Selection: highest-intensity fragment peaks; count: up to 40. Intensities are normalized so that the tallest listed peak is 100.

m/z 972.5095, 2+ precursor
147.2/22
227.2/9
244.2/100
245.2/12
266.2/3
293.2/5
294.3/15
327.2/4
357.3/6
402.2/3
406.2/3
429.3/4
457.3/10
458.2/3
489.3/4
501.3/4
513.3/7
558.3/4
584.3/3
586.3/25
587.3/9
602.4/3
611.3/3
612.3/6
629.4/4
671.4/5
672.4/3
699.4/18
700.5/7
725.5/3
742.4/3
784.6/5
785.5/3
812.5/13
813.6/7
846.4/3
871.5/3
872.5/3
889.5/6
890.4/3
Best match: QDTQGVIFPPVYEILPQ (0.90)
Precursor error: +0.2 ppm
Intensity explained: 51%
Cleavages seen: 5 of 16
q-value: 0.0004
Protein's organism: Apis mellifera
Residues the ladder does not order: Q1-V6, P9-I14, L15-P16
Identified fragments:
147.2/22 y1
227.2/9 y2-17 or b2-17
244.2/100 y2 or b2
245.2/12 none
266.2/3 none
293.2/5 none
294.3/15 none
327.2/4 b3-18
357.3/6 y3
402.2/3 none
406.2/3 none
429.3/4 none
457.3/10 none
458.2/3 none
489.3/4 none
501.3/4 none
513.3/7 b5-17
558.3/4 none
584.3/3 none
586.3/25 none
587.3/9 none
602.4/3 none
611.3/3 b6-18
612.3/6 b6-17
629.4/4 b6
671.4/5 none
672.4/3 none
699.4/18 none
700.5/7 none
725.5/3 b7-17
742.4/3 b7
784.6/5 none
785.5/3 none
812.5/13 none
813.6/7 none
846.4/3 none
871.5/3 b8-18
872.5/3 b8-17
889.5/6 b8
890.4/3 b8 M+1

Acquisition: The material is from Apis mellifera. Sample details: material: hemocytes; extract: cell-surface tryptic shaving peptides. Digest: trypsin. The fragmentation method was HCD, and the measurements were made on Orbitrap Exploris 240. Fragment m/z values are accurate only to about 0.5.